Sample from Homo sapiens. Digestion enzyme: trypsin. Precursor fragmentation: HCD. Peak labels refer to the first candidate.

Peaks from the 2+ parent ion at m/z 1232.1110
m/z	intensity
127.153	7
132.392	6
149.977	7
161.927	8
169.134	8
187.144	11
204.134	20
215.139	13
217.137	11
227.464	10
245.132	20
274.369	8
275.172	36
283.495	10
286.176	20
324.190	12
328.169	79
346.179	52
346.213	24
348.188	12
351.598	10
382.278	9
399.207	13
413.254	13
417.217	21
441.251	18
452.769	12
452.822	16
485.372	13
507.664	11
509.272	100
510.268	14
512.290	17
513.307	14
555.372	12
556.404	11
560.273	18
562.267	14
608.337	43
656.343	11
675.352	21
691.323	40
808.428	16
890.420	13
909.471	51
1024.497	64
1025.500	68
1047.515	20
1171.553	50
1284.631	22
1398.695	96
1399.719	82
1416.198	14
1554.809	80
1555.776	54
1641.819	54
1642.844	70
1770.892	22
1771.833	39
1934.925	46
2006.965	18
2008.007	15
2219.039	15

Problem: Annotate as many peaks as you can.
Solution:
mz,ion
204.134,y2
275.172,y3
346.213,y4
509.272,y5
608.337,y6
808.428,y8
909.471,y9
1024.497,y10
1171.553,y11
1284.631,y12
1398.695,y13
1554.809,y15
1641.819,y16
245.132,b2
346.179,b3
691.323,y13-NH3++
328.169,b3-H2O
441.251,b4-H2O
512.290,b5-H2O
675.352,b6-H2O
1047.515,b10-H2O
217.137,a2
187.144,int TI-CO
215.139,int TI
286.176,int TIA
417.217,int MTIA
1025.500,y10 M+1

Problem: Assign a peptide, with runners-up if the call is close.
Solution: LMTIAYESGVNLFDTAEVYAAGK 99%